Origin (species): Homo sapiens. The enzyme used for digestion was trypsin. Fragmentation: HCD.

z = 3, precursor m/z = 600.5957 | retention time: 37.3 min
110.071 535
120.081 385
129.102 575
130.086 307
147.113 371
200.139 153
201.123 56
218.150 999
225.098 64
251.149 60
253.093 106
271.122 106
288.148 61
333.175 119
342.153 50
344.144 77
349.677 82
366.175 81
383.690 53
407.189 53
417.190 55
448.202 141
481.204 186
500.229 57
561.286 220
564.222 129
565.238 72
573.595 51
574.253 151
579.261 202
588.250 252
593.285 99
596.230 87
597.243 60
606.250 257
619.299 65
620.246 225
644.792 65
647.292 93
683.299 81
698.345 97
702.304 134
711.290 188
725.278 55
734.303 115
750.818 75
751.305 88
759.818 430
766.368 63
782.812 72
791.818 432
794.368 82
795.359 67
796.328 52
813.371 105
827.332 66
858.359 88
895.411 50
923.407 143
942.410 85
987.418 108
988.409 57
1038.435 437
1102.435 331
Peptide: MREM(+15.99)FFEDHIDDAK
Est. probability: 99%
Modifications: oxidation on M4
Monoisotopic mass: 1798.7655 Da
Precursor mass error: -0.1 ppm
Explained intensity: 77%
Cleavages seen: 12 of 13
Protein match: CCR4-NOT transcription complex subunit 7 (CNOT7, Q9UIV1)
Residues the ladder does not order: M1-R2
Peak identities: 110.071 immonium H, 120.081 immonium F, 129.102 y1-H2O, 130.086 y1-NH3, 147.113 y1, 200.139 y2-H2O, 201.123 y2-NH3, 218.150 y2, 225.098 int DH-CO, 251.149 int HI, 253.093 int DH, 271.122 b2-NH3, 288.148 b2, 333.175 y3, 344.144 int IDD, 349.677 y6++, 366.175 int DHI, 407.189 y7++, 417.190 b3, 448.202 y4, 481.204 int DHID, 500.229 b4-CH4SO, 561.286 y5, 564.222 b4, 579.261 precursor-CH4SO+++, 620.246 b9++, 647.292 b5-CH4SO, 683.299 a5, 698.345 y6, 711.290 b5, 734.303 b11++, 782.812 b12-H2O++, 791.818 b12++, 794.368 b6-CH4SO, 795.359 y7-H2O, 813.371 y7, 827.332 b13++, 858.359 b6, 923.407 b7-CH4SO, 942.410 y8, 1038.435 b8-CH4SO, 1102.435 b8